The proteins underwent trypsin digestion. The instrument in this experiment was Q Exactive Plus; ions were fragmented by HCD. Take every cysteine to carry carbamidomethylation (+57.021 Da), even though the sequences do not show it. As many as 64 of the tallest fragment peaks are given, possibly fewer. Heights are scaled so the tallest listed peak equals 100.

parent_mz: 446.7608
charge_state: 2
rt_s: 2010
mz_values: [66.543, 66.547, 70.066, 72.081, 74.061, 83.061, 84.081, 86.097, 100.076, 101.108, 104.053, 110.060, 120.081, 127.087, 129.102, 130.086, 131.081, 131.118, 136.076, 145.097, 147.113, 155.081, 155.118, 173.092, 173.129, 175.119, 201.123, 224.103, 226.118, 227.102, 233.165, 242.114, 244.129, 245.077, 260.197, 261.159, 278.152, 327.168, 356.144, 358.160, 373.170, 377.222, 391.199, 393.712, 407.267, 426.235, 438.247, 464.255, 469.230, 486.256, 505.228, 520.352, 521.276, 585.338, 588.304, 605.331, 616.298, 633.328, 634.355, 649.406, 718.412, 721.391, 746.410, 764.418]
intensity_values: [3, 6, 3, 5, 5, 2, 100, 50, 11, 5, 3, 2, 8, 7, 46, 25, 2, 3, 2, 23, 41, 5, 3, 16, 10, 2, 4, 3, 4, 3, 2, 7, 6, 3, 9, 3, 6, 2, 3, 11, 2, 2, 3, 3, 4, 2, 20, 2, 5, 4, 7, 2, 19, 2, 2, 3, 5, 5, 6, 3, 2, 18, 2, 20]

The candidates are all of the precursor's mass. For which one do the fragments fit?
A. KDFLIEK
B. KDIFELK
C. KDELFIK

C, namely KDELFIK. In terms of matched b and y ions, the counts are 5 for A, 6 for B and 10 for C.

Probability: 99%
Fragment assignments: {"147.11": "y1", "260.20": "y2", "407.27": "y3", "520.35": "y4", "764.42": "y6", "244.13": "b2", "373.17": "b3", "486.26": "b4", "633.33": "b5", "746.41": "b6", "129.10": "y1-H2O", "130.09": "y1-NH3", "226.12": "b2-H2O", "227.10": "b2-NH3", "356.14": "b3-NH3", "469.23": "b4-NH3", "616.30": "b5-NH3", "101.11": "a1", "605.33": "a5", "718.41": "a6", "438.25": "precursor-NH3++", "358.16": "int(DEL)", "505.23": "int(DELF)", "84.08": "K-NH3 immonium", "86.10": "L/I immonium", "120.08": "F immonium"}